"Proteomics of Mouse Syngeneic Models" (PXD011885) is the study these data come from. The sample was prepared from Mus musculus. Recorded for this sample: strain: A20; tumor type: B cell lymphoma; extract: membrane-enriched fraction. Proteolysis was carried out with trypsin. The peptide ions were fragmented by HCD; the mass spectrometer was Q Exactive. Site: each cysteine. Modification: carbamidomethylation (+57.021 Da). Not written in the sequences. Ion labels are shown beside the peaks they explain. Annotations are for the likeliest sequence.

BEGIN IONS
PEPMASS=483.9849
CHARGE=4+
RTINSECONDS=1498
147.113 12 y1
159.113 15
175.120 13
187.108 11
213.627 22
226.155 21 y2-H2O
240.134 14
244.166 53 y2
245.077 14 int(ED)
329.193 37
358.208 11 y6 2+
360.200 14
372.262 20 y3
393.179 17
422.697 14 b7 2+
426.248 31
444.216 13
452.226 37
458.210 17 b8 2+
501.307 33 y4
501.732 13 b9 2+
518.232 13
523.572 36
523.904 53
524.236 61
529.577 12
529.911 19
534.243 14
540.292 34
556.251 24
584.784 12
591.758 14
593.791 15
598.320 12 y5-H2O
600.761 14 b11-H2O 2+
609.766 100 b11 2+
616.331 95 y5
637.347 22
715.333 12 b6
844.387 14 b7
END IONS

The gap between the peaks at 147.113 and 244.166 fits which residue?
Observed difference: 97.053. Matching residue: proline (P). Residue mass: 97.053.

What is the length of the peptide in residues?
Length: 17 residues.

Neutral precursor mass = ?
The expression (m/z − 1.00728) × 4 evaluates to 1931.910 Da.

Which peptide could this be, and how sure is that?
REGKEDEASTDVDEKPK
Confidence: 99%